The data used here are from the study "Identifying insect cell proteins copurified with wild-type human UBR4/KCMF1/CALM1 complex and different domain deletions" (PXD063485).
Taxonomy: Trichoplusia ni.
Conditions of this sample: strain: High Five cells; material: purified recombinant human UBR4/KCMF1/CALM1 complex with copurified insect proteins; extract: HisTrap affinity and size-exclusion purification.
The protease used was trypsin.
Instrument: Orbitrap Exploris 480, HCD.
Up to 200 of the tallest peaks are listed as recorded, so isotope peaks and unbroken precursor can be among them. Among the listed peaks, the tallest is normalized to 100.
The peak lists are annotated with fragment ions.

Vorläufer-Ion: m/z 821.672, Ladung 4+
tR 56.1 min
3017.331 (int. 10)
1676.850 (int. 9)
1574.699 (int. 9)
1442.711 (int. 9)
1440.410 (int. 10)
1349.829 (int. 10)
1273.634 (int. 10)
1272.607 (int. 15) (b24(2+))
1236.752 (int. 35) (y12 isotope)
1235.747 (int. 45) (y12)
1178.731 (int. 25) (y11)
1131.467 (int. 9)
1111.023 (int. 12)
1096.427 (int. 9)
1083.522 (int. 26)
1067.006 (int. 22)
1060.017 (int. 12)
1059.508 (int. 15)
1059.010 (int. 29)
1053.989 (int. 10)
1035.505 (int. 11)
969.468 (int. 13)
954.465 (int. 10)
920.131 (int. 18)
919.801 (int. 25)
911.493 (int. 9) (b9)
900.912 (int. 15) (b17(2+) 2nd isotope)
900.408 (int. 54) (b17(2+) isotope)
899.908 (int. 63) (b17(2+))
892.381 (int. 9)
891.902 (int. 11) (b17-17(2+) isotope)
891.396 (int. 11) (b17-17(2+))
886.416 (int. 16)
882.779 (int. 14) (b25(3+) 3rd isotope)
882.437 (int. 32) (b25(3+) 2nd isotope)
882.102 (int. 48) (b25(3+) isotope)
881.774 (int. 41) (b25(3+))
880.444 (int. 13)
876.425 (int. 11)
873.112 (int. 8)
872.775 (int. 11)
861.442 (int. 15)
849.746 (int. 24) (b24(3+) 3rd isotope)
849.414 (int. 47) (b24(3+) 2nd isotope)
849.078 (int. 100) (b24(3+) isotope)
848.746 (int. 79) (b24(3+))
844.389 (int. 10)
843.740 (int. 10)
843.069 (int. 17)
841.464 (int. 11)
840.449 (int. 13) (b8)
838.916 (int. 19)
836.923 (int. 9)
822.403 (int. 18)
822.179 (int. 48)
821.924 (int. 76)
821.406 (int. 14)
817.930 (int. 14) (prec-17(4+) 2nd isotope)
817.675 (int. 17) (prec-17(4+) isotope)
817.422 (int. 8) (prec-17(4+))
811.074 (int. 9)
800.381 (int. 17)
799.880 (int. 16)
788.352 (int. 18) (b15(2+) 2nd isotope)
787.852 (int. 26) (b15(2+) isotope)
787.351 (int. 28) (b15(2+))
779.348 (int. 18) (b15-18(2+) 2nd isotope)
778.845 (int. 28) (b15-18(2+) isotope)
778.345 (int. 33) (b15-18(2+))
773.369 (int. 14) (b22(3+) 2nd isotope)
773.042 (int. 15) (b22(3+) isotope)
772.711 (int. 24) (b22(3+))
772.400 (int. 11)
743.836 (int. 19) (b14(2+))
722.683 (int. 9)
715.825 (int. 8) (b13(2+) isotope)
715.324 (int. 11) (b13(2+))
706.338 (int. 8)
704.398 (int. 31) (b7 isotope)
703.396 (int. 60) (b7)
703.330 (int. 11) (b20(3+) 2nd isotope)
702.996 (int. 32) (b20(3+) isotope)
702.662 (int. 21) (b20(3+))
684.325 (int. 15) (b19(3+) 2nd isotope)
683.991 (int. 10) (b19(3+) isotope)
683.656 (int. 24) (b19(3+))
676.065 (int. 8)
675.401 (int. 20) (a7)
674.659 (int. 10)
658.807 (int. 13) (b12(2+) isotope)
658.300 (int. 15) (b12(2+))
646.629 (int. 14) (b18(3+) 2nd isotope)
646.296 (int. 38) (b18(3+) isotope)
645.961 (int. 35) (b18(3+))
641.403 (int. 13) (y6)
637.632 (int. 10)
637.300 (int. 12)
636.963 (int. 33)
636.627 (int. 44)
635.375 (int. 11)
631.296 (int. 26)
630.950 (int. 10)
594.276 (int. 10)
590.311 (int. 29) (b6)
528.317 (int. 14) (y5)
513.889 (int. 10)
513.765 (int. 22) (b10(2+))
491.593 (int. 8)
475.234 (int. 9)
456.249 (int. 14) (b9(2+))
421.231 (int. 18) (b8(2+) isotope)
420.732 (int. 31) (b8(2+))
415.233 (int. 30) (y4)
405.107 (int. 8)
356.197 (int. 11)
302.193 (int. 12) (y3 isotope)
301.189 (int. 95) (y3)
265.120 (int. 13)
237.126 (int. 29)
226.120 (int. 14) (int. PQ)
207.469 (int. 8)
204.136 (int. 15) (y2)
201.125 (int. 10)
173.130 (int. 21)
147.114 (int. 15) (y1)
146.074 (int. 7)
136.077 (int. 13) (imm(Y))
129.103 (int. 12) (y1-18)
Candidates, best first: {"RGAAAYIHADC[+57.0215]ENGSPQHLGPLLDVLLNPGK": "confident"}
Modifications: carbamidomethylation on C11; Molecular formula: C143H227N43O44S; Theoretical neutral mass: 3282.6568 Da; Matched intensity: 63%; Backbone bonds with an ion: 21 of 30; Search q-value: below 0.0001; Source protein: E3 ubiquitin-protein ligase (LOC113498820, A0A7E5W2M6); Position in protein: 15-45